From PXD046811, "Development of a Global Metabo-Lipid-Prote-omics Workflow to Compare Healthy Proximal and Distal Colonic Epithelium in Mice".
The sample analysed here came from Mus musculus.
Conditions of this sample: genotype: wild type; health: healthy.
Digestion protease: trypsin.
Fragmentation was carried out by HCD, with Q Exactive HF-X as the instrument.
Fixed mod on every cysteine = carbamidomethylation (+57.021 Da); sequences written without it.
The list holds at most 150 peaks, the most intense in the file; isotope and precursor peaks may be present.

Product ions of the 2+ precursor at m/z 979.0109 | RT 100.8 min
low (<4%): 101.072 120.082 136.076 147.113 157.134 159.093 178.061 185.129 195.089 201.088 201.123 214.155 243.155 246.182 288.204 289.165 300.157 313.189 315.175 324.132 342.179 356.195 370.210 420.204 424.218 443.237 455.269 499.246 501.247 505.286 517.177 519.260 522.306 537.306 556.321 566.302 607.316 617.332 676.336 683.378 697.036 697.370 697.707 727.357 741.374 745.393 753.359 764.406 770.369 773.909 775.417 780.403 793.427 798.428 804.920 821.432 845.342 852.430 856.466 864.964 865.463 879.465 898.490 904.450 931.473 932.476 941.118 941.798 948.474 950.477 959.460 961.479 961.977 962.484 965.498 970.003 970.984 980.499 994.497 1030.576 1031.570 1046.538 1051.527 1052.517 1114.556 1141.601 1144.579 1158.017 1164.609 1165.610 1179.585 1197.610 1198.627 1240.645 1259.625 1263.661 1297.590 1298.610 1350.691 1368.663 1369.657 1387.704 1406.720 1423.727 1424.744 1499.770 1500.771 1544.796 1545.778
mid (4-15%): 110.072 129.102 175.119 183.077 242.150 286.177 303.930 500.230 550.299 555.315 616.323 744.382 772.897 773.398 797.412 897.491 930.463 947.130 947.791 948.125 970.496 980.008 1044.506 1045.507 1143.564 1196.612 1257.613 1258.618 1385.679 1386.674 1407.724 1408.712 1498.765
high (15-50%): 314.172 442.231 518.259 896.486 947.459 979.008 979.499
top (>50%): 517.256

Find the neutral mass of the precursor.
(m/z − 1.00728) × 2 = 1956.007 Da.

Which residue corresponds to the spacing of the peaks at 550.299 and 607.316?
With a residue mass of 57.021, glycine (G) matches the gap of 57.017.

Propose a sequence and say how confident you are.
1) LDALHGSVLTEGQYQAVR 99%

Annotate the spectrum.
101.07 immonium Q; 110.07 immonium H; 136.08 immonium Y; 175.12 y1; 201.12 a2; 300.16 b3; 517.26 y9-H2O++; 522.31 a5; 550.30 b5; 607.32 b6; 676.34 b7-H2O; 764.41 y6; 772.90 y14++; 773.40 y14++ isotope; 775.42 b8-H2O; 793.43 b8; 821.43 y7; 864.96 y16++; 865.46 y16++ isotope; 950.48 y8; 970.00 parent-H2O++; 970.50 parent-NH3++; 979.01 parent++; 1051.53 y9; 1164.61 y10; 1165.61 y10 isotope; 1263.66 y11; 1350.69 y12; 1407.72 y13; 1544.80 y14

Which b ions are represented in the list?
b3, b5, b6 and b8.

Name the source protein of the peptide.
Apoptosis-associated speck-like protein containing a CARD (Pycard, Q9EPB4), residues 131 to 148.

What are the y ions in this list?
y1, y6, y7, y8, y9, y10, y11, y12, y13, y14 and y16.